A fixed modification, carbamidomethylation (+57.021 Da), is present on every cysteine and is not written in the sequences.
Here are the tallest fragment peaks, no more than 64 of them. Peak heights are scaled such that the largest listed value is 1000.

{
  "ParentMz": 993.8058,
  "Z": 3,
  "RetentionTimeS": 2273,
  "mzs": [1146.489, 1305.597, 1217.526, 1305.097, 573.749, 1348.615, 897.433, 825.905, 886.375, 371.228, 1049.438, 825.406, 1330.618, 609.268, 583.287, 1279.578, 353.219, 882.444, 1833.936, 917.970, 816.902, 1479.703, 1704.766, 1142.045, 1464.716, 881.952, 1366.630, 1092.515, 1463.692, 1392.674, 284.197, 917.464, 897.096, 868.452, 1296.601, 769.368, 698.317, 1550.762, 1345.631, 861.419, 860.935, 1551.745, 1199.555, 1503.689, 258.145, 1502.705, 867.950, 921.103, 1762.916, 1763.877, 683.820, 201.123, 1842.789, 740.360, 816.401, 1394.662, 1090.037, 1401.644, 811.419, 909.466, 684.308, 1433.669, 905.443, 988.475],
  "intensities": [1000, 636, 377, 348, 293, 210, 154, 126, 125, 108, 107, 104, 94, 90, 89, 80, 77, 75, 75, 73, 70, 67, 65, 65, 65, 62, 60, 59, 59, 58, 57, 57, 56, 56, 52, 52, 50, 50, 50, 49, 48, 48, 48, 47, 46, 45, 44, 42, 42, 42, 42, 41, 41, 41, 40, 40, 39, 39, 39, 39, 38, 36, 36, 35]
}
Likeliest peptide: LGISPDDVEVLHSDTAIAPYGMDTYGSR, strong, 90%
Mods: none
Formula: C129H199N33O46S
Monoisotopic mass: 2978.3968 Da
Intensity explained: 72%
Backbone bonds with an ion: 13 of 27
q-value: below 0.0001
Precursor neutral mass: 2978.396 Da
Identified fragments: 201.123 -> internal-IS; 258.145 -> internal-GIS; 284.197 -> b3; 353.219 -> b4-H2O; 371.228 -> b4; 573.749 -> y10²⁺; 583.287 -> y5; 609.268 -> y11²⁺; 698.317 -> y6; 816.401 -> b16-H2O²⁺; 816.902 -> b16-H2O²⁺ M+1; 825.406 -> b16²⁺; 825.905 -> b16²⁺ M+1; 881.952 -> b17²⁺; 886.375 -> y8; 917.464 -> b18²⁺; 917.970 -> b18²⁺ M+1; 1049.438 -> y9; 1146.489 -> y10; 1217.526 -> y11; 1296.601 -> y24-NH3²⁺; 1305.097 -> y24²⁺; 1305.597 -> y24²⁺ M+1; 1330.618 -> y12; 1348.615 -> y25²⁺; 1401.644 -> y13; 1433.669 -> y27²⁺; 1502.705 -> y14; 1704.766 -> y16; 1762.916 -> b17; 1833.936 -> b18

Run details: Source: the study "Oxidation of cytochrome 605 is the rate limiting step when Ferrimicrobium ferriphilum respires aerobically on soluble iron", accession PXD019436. Material from Ferrimicrobium acidiphilum DSM 19497 was analysed. Sample conditions: strain: DSM 19497; material: cells. Peptides were produced with trypsin as the protease. Tandem mass spectra were obtained on Orbitrap Fusion by means of HCD fragmentation.